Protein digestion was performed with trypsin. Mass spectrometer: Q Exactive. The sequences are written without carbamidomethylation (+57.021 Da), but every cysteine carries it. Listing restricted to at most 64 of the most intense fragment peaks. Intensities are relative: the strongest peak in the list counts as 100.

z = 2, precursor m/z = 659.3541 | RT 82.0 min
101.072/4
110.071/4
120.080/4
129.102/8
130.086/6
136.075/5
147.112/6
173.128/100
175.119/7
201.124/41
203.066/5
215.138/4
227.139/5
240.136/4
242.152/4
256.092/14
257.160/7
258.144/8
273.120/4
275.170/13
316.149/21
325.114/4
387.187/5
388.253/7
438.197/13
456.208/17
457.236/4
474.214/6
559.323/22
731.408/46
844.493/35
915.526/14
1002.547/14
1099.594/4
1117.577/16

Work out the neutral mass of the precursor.
In daltons, 1316.694, from (m/z − 1.00728) × 2.

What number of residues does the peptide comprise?
Length: 13 residues.

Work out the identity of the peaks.
147.112: y(1) +K
275.170: y(2) +Q
388.253: y(3) +L
559.323: y(5) +GN
731.408: y(7) +AT
844.493: y(8) +L
915.526: y(9) +A
1002.547: y(10) +S
1117.577: y(11) +D
201.124: b(2) +SL
316.149: b(3) +D
474.214: b(5) +SA
129.102: y(1)-H2O
130.086: y(1)-NH3
257.160: y(2)-H2O
258.144: y(2)-NH3
1099.594: y(11)-H2O
456.208: b(5)-H2O
173.128: a(2)
203.066: internal-DS
273.120: internal-TGN
387.187: internal-LDSA
101.072: immonium Q

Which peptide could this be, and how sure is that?
- SLDSALATGNLQK | secure